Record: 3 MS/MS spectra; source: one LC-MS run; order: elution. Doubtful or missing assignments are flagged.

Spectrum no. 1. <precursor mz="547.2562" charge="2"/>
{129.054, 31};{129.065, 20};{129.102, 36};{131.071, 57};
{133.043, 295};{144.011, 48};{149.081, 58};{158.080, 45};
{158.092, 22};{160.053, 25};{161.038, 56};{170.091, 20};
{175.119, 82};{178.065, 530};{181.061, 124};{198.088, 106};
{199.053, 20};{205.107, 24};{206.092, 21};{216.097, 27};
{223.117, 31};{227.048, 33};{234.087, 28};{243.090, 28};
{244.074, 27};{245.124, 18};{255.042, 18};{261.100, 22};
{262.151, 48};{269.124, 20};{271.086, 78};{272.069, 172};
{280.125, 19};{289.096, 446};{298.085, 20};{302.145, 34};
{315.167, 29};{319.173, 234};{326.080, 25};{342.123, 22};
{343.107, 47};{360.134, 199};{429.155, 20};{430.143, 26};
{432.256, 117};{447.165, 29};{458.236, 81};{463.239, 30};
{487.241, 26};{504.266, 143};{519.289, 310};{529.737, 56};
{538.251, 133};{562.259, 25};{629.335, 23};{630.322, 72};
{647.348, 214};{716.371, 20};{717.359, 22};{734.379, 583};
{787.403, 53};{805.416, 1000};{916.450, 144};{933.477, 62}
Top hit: QC(cam)ASDFIPR
Confidence: 0.40
Alternatives: none
Peak labels: y1 at 175.119; y5 at 647.348; y6 at 734.379; y7 at 805.416; b2 at 289.096; b3 at 360.134; b4 at 447.165; y1-NH3 at 158.092; y5-H2O at 629.335; y5-NH3 at 630.322; y6-H2O at 716.371; y6-NH3 at 717.359; y7-H2O at 787.403; b2-H2O at 271.086; b2-NH3 at 272.069; b3-H2O at 342.123; b3-NH3 at 343.107; b4-H2O at 429.155; b4-NH3 at 430.143; a2 at 261.100; precursor-H2O++ at 538.251; Imm-C(cam) at 133.043

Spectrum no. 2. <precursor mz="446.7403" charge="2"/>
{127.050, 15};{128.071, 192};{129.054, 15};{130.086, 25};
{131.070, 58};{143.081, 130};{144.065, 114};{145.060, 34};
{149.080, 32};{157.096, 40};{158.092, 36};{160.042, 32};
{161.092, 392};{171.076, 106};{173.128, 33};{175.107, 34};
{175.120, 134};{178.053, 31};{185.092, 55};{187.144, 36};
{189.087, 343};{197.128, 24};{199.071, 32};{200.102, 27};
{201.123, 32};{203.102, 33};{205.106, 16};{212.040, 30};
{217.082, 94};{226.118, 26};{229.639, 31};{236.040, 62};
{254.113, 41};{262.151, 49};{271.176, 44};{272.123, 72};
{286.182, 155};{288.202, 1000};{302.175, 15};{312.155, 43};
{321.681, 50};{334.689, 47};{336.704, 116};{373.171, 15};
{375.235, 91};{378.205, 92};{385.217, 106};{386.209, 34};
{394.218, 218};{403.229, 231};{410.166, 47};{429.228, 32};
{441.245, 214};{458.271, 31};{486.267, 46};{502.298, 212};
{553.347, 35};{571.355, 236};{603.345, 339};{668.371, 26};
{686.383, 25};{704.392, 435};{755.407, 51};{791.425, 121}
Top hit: TSLSESIR
Confidence: 0.75
Alternatives: none
Peak labels: y1 at 175.120; y2 at 288.202; y3 at 375.235; y6 at 704.392; y7 at 791.425; b2 at 189.087; b3 at 302.175; y1-NH3 at 158.092; y2-NH3 at 271.176; y4-H2O at 486.267; y6-H2O at 686.383; b2-H2O at 171.076; a2 at 161.092; SL-CO internal at 173.128; SE-H2O internal at 199.071; SL internal at 201.123; SE internal at 217.082

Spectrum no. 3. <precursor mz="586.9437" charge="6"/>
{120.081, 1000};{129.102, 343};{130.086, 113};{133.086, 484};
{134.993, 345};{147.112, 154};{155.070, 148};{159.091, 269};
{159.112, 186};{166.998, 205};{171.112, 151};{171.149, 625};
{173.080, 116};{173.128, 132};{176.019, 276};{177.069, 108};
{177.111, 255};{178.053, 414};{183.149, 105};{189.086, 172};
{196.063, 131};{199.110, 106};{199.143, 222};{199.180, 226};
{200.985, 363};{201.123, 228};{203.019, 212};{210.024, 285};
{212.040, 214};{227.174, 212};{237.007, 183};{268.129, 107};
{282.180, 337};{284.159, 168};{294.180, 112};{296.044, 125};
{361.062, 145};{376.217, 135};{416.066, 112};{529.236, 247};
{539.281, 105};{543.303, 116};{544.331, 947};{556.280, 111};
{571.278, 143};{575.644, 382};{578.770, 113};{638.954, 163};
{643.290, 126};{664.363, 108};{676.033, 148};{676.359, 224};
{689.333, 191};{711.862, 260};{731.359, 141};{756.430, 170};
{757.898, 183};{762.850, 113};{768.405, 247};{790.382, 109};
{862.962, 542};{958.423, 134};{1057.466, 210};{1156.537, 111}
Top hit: unidentified

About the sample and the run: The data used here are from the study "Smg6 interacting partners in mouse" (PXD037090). Origin (species): Mus musculus. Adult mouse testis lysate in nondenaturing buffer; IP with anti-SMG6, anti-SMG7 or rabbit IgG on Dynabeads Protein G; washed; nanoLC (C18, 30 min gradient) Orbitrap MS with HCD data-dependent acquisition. Experimental condition: material: testis lysate; treatment: control immunoprecipitation with rabbit IgG. The enzyme used for digestion was trypsin. The mass spectrometer used was LTQ Orbitrap Elite, with HCD as the fragmentation method.